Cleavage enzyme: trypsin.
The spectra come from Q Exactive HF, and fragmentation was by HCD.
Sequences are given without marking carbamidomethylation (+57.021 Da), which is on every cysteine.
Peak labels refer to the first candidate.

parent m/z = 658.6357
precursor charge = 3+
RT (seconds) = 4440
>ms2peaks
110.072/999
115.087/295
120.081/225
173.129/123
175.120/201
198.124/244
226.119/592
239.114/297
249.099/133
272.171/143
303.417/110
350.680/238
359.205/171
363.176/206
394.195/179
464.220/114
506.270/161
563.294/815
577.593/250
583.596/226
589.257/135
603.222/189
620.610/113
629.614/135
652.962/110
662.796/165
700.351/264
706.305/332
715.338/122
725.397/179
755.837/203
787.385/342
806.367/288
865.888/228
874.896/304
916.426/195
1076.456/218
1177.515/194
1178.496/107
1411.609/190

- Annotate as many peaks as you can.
  110.072 H immonium, 563.294 b5, 226.119 b2, 787.385 y7, 706.305 b12 2+, 874.896 y15 2+, 239.114 internal-HT, 806.367 y14 2+, 700.351 y6, 198.124 a2, 350.680 y6 2+, 865.888 y15-H2O 2+, 583.596 y15 3+, 120.081 F immonium, 1076.456 y9, 363.176 b3, 755.837 y13 2+, 175.120 y1, 916.426 y8, 1177.515 y10, 1411.609 b12, 394.195 y7 2+, 359.205 y3, 662.796 y11 2+, 506.270 y4, 272.171 y2, 589.257 y10 2+, 464.220 b4, 652.962 precursor-NH3 3+

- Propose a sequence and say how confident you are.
  PQHTVSFTCESHGFSPR
Certainty: 99%
Next best: -